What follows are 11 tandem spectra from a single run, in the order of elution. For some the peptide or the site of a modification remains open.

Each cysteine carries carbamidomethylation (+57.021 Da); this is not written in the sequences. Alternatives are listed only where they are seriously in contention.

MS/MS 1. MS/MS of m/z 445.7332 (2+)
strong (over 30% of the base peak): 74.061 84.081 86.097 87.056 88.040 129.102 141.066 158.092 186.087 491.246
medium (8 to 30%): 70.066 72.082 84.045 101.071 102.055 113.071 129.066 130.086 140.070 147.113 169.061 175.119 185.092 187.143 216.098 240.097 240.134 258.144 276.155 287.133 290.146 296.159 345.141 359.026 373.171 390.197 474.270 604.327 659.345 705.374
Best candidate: NATLTNEK
Est. probability: 0.99
Chemical formula: C36H63N11O15; Matched intensity: 67%; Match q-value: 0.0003; Neutral mass: 889.452 Da
Labelled peaks: imm(T) 74.061 | imm(E-H2O) 84.045 | imm(K-NH3) 84.081 | imm(L/I) 86.097 | a1 87.056 | imm(E) 102.055 | y1-H2O 129.102 | y1-NH3 130.086 | y1 147.113 | a2 158.092 | b2-NH3 169.061 | b2 186.087 | internal-TN 216.098 | y2-H2O 258.144 | y2 276.155 | b3 287.133 | internal-TNE 345.141 | y3-NH3 373.171 | y3 390.197 | y4 491.246 | y5 604.327 | y6 705.374

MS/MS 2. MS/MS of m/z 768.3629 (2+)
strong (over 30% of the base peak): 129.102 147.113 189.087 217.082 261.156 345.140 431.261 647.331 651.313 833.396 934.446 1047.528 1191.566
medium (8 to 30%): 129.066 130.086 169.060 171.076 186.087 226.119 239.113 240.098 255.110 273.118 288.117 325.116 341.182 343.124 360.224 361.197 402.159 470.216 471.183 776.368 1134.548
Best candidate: SEQGSLTGESEAVNK
Est. probability: 0.99
Chemical formula: C61H102N18O28; Matched intensity: 86%; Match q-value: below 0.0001; Neutral mass: 1534.711 Da
Labelled peaks: y1-H2O 129.102 | y1-NH3 130.086 | y1 147.113 | internal-QG 186.087 | a2 189.087 | b2 217.082 | internal-QGS-H2O 255.110 | y2 261.156 | internal-QGS 273.118 | internal-TGE 288.117 | b3 345.140 | y3 360.224 | b4 402.159 | y4 431.261 | b5-H2O 471.183 | y6 647.331 | y13-H2O++ 651.313 | y7 776.368 | y8 833.396 | y9 934.446 | y10 1047.528 | y11 1134.548 | y12 1191.566

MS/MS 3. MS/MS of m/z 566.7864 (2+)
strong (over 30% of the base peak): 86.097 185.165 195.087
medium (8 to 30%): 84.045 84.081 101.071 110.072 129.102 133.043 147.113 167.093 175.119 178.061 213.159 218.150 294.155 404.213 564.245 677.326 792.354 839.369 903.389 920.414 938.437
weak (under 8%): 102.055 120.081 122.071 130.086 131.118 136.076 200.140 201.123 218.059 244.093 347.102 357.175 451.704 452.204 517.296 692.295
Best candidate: VIQDICGEAK
Est. probability: 0.99
Chemical formula: C47H81N13O17S; Matched intensity: 73%; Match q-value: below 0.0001; Neutral mass: 1131.558 Da
Labelled peaks: imm(E-H2O) 84.045 | imm(K-NH3) 84.081 | imm(L/I) 86.097 | imm(Q) 101.071 | imm(E) 102.055 | y1-H2O 129.102 | y1-NH3 130.086 | imm(C(cam)) 133.043 | y1 147.113 | a2 185.165 | y2-H2O 200.140 | y2-NH3 201.123 | b2 213.159 | internal-CG 218.059 | y2 218.150 | internal-QD 244.093 | internal-CGE 347.102 | internal-IQD 357.175 | y4 404.213 | y8-H2O++ 451.704 | y8-H2O++ M+1 452.204 | y5 564.245 | y6 677.326 | y7 792.354 | y8-NH3 903.389 | y8 920.414

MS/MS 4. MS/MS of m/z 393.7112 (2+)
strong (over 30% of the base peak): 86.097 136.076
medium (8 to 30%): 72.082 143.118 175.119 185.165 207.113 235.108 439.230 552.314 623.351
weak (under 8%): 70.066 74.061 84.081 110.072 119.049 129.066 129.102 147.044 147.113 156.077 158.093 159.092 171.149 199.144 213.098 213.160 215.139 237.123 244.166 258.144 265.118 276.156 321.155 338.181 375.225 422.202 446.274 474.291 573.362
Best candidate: SFKGYGK
Est. probability: 0.55
Competing matches: other - 0.45
Neutral mass: 785.408 Da
Labelled peaks: imm(K-NH3) 84.081 | y1-H2O 129.102 | imm(Y) 136.076 | y1 147.113 | a2 207.113 | b2 235.108 | y5 552.314

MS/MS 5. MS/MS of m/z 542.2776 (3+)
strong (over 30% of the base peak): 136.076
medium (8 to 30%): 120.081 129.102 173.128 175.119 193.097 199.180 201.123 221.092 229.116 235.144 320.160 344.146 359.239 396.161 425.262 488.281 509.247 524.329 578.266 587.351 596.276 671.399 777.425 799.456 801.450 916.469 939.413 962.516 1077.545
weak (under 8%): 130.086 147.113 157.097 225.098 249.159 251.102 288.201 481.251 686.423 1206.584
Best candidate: HSGNISLDDVVEIAR
Est. probability: 0.90
Chemical formula: C68H113N21O25; Matched intensity: 35%; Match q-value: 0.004; Neutral mass: 1623.811 Da
Labelled peaks: y1 175.119 | b2 225.098 | internal-LDD 344.146 | y3 359.239 | b4 396.161 | a5 481.251 | y4 488.281 | b5 509.247 | b6-H2O 578.266 | y5 587.351 | b6 596.276 | y6 686.423 | y7 801.450 | y8 916.469 | b9 939.413

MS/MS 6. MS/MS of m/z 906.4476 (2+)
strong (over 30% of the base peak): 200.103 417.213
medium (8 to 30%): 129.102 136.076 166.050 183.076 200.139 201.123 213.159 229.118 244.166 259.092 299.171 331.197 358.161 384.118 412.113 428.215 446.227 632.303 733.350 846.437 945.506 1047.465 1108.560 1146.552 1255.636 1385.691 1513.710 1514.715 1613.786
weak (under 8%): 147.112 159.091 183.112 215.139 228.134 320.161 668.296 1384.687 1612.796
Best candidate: AQVEEFYVITWDSPK
Est. probability: 0.99
Chemical formula: C85H122N18O26; Matched intensity: 80%; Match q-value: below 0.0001; Neutral mass: 1810.881 Da
Labelled peaks: y1-H2O 129.102 | imm(Y) 136.076 | y1 147.112 | imm(W) 159.091 | b2-NH3 183.076 | b2 200.103 | internal-QV-CO 200.139 | internal-VE-CO 201.123 | internal-VI 213.159 | internal-IT 215.139 | internal-QV 228.134 | internal-VE 229.118 | y2 244.166 | internal-EE 259.092 | b3 299.171 | y3 331.197 | internal-VEE 358.161 | b4 428.215 | y4 446.227 | y5 632.303 | y6 733.350 | y7 846.437 | y8 945.506 | y9 1108.560 | y10 1255.636 | y11 1384.687 | y11 M+1 1385.691 | y12 1513.710 | y12 M+1 1514.715 | y13 1612.796 | y13 M+1 1613.786

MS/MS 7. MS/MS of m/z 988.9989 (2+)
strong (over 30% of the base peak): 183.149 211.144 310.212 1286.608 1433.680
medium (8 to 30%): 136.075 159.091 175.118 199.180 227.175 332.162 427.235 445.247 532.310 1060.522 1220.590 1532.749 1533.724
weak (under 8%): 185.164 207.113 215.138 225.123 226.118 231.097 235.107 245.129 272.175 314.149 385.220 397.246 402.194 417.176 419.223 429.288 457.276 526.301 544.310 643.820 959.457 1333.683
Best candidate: SFPLVFPETWNQENLR
Est. probability: 0.99
Chemical formula: C92H133N23O26; Matched intensity: 79%; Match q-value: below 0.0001; Neutral mass: 1975.983 Da
Labelled peaks: imm(W) 159.091 | y1 175.118 | internal-PL-CO 183.149 | a2 207.113 | internal-PL 211.144 | internal-ET 231.097 | b2 235.107 | internal-FP 245.129 | internal-PLV 310.212 | b3-H2O 314.149 | b3 332.162 | y3-NH3 385.220 | internal-ETW 417.176 | b4-H2O 427.235 | b4 445.247 | b5-H2O 526.301 | b5 544.310 | y10++ 643.820 | y7 959.457 | y8 1060.522 | y10 1286.608 | y11 1433.680 | y12 1532.749

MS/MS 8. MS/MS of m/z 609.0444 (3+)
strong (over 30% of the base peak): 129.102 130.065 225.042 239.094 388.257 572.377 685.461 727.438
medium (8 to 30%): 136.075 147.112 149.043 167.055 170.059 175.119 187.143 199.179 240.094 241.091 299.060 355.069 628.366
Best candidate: KLSEGIVQATLLALAGLK
Est. probability: 0.90
Chemical formula: C83H149N21O24; Matched intensity: 40%; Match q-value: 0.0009; Neutral mass: 1824.111 Da
Labelled peaks: y1-H2O 129.102 | y1 147.112 | y4 388.257 | y6 572.377 | b6 628.366 | y7 685.461 | b7 727.438

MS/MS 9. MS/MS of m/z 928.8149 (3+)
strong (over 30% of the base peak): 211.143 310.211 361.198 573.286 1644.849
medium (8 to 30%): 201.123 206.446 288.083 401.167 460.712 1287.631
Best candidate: TVGDDIVPLVMPFIEENITKPDWR
Est. probability: 0.60
Competing matches: other - 0.40
Neutral mass: 2783.423 Da
Labelled peaks: b2 201.123 | internal-PL 211.143 | internal-GDD 288.083 | internal-IVP 310.211 | y2 361.198 | internal-GDDI 401.167 | y4 573.286 | y10 1287.631 | y13 1644.849

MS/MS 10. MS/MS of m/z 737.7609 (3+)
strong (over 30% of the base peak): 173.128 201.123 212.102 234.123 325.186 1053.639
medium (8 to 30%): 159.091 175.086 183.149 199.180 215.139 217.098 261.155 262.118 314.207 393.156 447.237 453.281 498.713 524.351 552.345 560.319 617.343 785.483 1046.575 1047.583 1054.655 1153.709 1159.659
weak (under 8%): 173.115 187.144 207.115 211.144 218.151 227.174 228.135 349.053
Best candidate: NFMTLPNIKVPLILGIWGGK
Est. probability: 0.90
Chemical formula: C106H171N25O24S; Matched intensity: 44%; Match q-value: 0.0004; Neutral mass: 2210.261 Da
Labelled peaks: imm(W) 159.091 | a2 234.123 | y3 261.155 | b2 262.118 | internal-LPN 325.186 | b3 393.156 | y4 447.237 | internal-PNIK 453.281 | y5 560.319 | y6 617.343 | y10 1053.639

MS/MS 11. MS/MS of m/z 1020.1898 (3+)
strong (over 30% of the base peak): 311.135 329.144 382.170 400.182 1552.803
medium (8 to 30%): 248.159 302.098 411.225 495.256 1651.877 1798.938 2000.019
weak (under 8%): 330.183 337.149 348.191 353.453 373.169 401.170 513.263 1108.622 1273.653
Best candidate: EAQAIADDVFSLFVSEEVDKVELLYTK
Est. probability: 0.90
Chemical formula: C139H216N30O47; Matched intensity: 93%; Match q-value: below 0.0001; Neutral mass: 3057.548 Da
Labelled peaks: y2 248.159 | internal-ADD 302.098 | b3-H2O 311.135 | b3 329.144 | internal-FSL-H2O 330.183 | internal-FSL 348.191 | b4-H2O 382.170 | b4 400.182 | y3 411.225 | b5-H2O 495.256 | b5 513.263 | y9 1108.622 | y22++ 1273.653 | y13 1552.803 | y14 1651.877 | y15 1798.938

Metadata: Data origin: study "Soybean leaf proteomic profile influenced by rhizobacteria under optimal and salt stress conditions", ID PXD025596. The origin of the sample is Glycine max. Soybean seeds were inoculated with the rhizobacteria Rhizobium sp. SL42, Hydrogenophaga sp. SL48, or both, with or without Bradyrhizobium japonicum, and grown under optimal or 150 mM NaCl conditions. Leaf proteomes were compared between inoculated and control plants to study growth promotion and salt stress responses. Recorded for this sample: material: leaf; setting: growth chamber, vermiculite; time: 28 days after planting. Protease for the digest: trypsin. The instrument used was Q Exactive HF.